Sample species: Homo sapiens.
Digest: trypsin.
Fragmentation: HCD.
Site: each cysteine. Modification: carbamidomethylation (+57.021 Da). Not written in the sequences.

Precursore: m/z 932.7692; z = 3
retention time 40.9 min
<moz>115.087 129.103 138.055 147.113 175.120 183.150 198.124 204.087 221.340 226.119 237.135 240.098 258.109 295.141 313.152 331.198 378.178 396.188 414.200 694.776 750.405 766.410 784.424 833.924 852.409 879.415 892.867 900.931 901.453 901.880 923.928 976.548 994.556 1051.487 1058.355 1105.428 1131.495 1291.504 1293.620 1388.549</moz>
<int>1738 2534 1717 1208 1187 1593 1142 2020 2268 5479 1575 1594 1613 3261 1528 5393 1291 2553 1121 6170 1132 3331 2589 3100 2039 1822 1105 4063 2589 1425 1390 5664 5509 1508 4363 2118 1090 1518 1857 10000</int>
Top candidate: EQSTKPIPLPQSTPGEGDNDEEDPSK as its M+1 isotope
Confidence: 90%
PTMs: none; Monoisotopic mass: 2794.2781 Da; Matched intensity: 60%; Protein: Rho guanine nucleotide exchange factor 12 (ARHGEF12, Q9NZN5); Location: 1136-1161; Protein's organism: Homo sapiens; Order taken from the database: E1-Q2, S3-I7, P8-L9, P10-T13, G15-E16, G17-D23, P24-S25
What each peak is:
147.113	y1
331.198	y3
1105.428	y10
1291.504	y12
1388.549	y13
694.776	y13 2+
258.109	b2
784.424	b7
994.556	b9
129.103	y1-H2O
892.867	y17-NH3 2+
240.098	b2-H2O
766.410	b7-H2O
976.548	b9-H2O
198.124	internal PQ-CO
226.119	internal PQ
295.141	internal PQS-H2O
313.152	internal PQS
414.200	internal PQST